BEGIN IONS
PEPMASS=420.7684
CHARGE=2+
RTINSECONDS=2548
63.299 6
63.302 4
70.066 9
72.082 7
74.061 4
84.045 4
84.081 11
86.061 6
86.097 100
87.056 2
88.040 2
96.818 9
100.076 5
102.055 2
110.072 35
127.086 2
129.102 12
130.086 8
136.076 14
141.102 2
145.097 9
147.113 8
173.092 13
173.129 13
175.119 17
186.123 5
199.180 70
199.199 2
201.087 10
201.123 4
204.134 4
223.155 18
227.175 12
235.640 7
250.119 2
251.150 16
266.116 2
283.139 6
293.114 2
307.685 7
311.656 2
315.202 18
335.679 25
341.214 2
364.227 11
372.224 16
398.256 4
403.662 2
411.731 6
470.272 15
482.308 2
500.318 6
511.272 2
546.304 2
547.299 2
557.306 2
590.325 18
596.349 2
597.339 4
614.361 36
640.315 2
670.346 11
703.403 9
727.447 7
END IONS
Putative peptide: LINK(cam)PAK
Assignment confidence: 70%
Lower-ranked matches: something unlisted - 30%
Precursor neutral mass: 839.522 Da
Peaks accounted for: 70.066: immonium P, 84.081: immonium K-NH3, 86.097: immonium L/I, 87.056: immonium N, 129.102: y1-H2O, 130.086: y1-NH3, 147.113: y1, 199.180: a2, 201.123: y2-NH3, 227.175: b2, 307.685: y5++, 315.202: y3, 341.214: b3, 364.227: y6++, 482.308: y4-H2O, 500.318: y4, 597.339: y5-NH3, 614.361: y5, 727.447: y6

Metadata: The sample: organism: Synechococcus; treatment: cyanophage infection. Cleavage enzyme: trypsin. Tandem mass spectra were obtained on Q Exactive by means of HCD fragmentation.